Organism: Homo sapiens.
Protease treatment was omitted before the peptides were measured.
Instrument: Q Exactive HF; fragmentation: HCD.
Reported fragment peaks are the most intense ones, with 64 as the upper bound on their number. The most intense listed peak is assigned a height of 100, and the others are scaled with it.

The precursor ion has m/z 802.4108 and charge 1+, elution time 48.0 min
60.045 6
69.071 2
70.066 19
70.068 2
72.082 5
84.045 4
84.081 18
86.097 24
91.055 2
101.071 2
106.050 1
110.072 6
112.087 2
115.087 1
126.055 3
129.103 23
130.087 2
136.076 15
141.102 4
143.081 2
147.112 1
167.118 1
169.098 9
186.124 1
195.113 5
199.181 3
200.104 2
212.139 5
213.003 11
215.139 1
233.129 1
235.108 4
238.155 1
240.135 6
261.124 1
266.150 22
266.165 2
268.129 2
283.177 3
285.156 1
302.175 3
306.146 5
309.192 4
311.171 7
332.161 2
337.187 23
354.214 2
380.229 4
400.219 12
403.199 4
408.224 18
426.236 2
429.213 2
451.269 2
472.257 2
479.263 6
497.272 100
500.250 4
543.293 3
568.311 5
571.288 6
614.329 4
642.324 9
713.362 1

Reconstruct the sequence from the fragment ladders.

For precursor m/z 802.4108 and charge 1+: neutral mass 801.404 Da.

From a start of water plus a proton (19.018), the y ions read from the C-terminal end:
y(n) 400.219: +381.201 = a stretch that the mass alone does not identify
y(n) 497.272: +97.053 = P
y(n) 568.311: +71.039 = A
End of the y ladder to MH+: 234.10 = possibly A + Y, or F + S, or H + P (order not shown)

The b series goes from the N-terminus, and its starting value is a proton (1.007):
b2 235.108: +234.101 = possibly A + Y, or F + S, or H + P (order not shown)
b3 306.146: +71.038 = A
b4 403.199: +97.053 = P
b5 500.250: +97.051 = P
b6 571.288: +71.038 = A
b7 642.324: +71.036 = A
b8 713.362: +71.038 = A
Last b -> MH+ - H2O (whole peptide): 71.04 = A

Result: {234.101}APPAAAA, incomplete where a mass is shown.

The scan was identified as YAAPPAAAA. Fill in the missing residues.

234.101: YA, 234.100 by calculation
The peptide's calculated mass is 801.402 Da.

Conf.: 0.99
Marked peaks:
497.272	y6
337.187	int. AAPP
266.150	int. APP
70.066	Imm-P
408.224	int. PPAAA
136.076	Imm-Y
400.219	y5
642.324	b7
169.098	int. AP
311.171	int. PAAA
571.288	b6
240.135	int. AAP
195.113	int. PP
568.311	y7
306.146	b3
500.250	b5
141.102	int. AP-28
614.329	a7
403.199	b4
235.108	b2
543.293	a6
143.081	y2-18
472.257	a5
285.156	y4-18
713.362	b8
167.118	int. PP-28